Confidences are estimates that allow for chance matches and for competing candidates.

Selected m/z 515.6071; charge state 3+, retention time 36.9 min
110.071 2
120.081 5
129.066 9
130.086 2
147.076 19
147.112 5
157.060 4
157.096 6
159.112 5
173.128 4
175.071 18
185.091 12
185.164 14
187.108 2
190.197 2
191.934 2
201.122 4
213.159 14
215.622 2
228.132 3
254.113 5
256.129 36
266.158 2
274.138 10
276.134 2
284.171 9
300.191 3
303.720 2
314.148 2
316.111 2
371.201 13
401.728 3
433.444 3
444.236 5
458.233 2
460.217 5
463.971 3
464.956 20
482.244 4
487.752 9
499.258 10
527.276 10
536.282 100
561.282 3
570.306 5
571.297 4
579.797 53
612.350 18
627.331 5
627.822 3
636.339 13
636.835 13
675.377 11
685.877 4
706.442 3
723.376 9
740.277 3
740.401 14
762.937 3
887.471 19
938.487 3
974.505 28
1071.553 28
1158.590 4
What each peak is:
- 147.11: y1 +K
- 284.17: y2 +H
- 371.20: y3 +S
- 499.26: y4 +Q
- 612.35: y5 +L
- 740.40: y6 +Q
- 887.47: y7 +F
- 444.24: y7^2
- 974.51: y8 +S
- 487.75: y8^2
- 1071.55: y9 +P
- 536.28: y9^2
- 1158.59: y10 +S
- 579.80: y10^2
- 636.34: y11^2 +L
- 685.88: y12^2 +V
- 175.07: b2 +SS
- 274.14: b3 +V
- 130.09: y1-NH3
- 266.16: y2-H2O
- 723.38: y6-NH3
- 527.28: y9-H2O^2
- 627.33: y11-H2O^2
- 627.82: y11-NH3^2
- 157.06: b2-H2O
- 256.13: b3-H2O
- 147.08: a2
- 157.10: SP-CO internal
- 159.11: SV-CO internal
- 173.13: LS-CO internal
- 185.09: SP internal
- 185.16: VL-CO internal
- 187.11: SV internal
- 201.12: LS internal
- 213.16: VL internal
- 276.13: FQ internal
- 300.19: SVL internal
- 460.22: PSFQ internal
- 110.07: imm H
- 120.08: imm F
- 636.84: y11^2 isotope
Best candidate: SSVLSPSFQLQSHK (secure, 99%)
Mods: none
Chemical formula: C68H109N19O22
Calculated mass: 1543.7995 Da
Precursor error: +0.0 ppm
Matched intensity: 85%
Bond coverage: 12 of 13
Measured neutral mass: 1543.799 Da

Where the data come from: Species of origin: Homo sapiens. The peptide ions were fragmented by HCD.